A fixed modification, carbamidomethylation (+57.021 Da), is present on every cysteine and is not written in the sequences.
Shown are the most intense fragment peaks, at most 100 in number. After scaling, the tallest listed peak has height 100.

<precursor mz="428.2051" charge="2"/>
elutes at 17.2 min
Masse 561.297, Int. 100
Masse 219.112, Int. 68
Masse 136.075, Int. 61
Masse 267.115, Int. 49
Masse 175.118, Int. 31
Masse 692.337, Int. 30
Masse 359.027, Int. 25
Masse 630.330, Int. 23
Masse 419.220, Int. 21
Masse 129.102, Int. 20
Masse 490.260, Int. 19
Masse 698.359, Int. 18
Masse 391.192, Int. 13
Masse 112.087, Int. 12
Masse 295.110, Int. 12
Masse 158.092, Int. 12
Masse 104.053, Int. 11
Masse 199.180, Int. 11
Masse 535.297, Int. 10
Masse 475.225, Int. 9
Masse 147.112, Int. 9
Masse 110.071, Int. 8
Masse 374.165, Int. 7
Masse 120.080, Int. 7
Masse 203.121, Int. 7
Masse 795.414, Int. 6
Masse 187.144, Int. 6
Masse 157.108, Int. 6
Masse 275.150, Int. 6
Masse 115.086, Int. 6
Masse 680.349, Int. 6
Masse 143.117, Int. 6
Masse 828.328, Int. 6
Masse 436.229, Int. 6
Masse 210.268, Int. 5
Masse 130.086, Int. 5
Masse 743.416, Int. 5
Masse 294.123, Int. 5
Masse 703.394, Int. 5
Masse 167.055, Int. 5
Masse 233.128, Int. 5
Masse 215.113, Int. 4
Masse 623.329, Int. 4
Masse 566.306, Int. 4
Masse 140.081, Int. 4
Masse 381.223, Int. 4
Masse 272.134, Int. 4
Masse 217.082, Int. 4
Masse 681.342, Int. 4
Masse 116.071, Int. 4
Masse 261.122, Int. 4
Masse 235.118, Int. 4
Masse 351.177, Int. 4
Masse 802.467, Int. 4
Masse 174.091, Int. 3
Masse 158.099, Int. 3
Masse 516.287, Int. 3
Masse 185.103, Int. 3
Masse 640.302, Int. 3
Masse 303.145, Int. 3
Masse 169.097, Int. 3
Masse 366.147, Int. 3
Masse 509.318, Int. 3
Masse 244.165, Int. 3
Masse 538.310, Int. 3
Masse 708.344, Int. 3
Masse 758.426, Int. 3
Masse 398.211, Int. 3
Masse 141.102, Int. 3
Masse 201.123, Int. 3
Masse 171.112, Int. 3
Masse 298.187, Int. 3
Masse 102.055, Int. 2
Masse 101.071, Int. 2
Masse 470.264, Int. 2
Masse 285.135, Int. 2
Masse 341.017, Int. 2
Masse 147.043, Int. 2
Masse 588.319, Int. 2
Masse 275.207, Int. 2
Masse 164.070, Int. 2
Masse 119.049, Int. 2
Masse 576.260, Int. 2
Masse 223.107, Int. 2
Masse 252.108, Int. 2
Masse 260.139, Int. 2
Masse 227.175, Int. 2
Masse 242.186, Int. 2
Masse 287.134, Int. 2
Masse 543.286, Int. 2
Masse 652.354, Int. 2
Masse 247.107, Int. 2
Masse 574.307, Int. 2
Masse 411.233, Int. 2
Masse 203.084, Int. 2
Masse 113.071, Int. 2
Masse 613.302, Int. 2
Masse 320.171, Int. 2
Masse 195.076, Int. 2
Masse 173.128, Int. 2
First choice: YMAVSER
Certainty: 0.99
Formula: C36H58N10O12S
Precursor error: +0.0 ppm
Explained intensity: 46%
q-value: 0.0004
Observed mass: 854.396 Da
Residues whose order the peaks leave open: S5-E6
Labelled peaks: {"102.055": "imm(E)", "104.053": "imm(M)", "112.087": "imm(R-NH3)", "136.075": "imm(Y)", "143.117": "int(AV-CO)", "157.108": "y1-H2O", "158.092": "y1-NH3", "171.112": "int(AV)", "175.118": "y1", "203.084": "int(MA)", "217.082": "int(SE)", "267.115": "a2", "287.134": "y2-NH3", "295.110": "b2", "366.147": "b3", "374.165": "y3-NH3", "391.192": "y3", "490.260": "y4", "543.286": "y5-H2O", "561.297": "y5", "692.337": "y6"}

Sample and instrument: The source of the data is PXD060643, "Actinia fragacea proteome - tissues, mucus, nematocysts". Derived from Actinia fragacea. Proteolysis: trypsin. The data come from Q Exactive HF.